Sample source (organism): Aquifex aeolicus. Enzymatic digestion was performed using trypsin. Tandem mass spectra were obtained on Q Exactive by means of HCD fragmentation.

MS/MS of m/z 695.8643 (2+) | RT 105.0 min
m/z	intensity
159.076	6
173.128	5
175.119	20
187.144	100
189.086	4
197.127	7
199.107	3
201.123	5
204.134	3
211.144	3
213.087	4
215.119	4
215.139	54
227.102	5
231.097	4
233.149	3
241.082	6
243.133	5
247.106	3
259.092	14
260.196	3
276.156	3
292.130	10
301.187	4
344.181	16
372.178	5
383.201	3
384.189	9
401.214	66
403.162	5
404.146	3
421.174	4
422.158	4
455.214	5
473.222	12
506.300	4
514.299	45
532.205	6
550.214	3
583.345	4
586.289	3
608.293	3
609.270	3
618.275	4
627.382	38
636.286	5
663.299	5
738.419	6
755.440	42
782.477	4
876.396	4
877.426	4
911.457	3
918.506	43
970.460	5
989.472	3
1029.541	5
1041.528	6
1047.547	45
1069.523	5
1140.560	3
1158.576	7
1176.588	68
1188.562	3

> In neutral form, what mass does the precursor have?
Take the m/z, subtract 1.00728, multiply what remains by 2, and you get 1389.714 Da.

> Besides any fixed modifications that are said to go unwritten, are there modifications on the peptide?
None to report.

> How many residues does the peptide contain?
Residues: 11.

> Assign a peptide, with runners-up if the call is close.
TLEEYQILPER [almost certain]

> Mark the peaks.
187.144: a2
1176.588: y9
401.214: y3
215.139: b2
1047.547: y8
514.299: y4
918.506: y7
755.440: y6
627.382: y5
175.119: y1
344.181: b3
259.092: internal EE
473.222: b4
292.130: internal YQ
384.189: y3-NH3
1158.576: y9-H2O
197.127: b2-H2O
241.082: internal EE-H2O
738.419: y6-NH3
227.102: internal PE
243.133: internal LE
455.214: b4-H2O
1029.541: y8-H2O
403.162: internal EYQ-H2O
372.178: internal LEE
636.286: b5
422.158: internal EEY
231.097: internal EE-CO
618.275: b5-H2O
877.426: b7
421.174: internal EYQ
199.107: internal PE-CO
404.146: internal EEY-H2O
608.293: a5
383.201: y3-H2O
211.144: internal LP
550.214: internal EEYQ

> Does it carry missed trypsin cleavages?
No site was missed.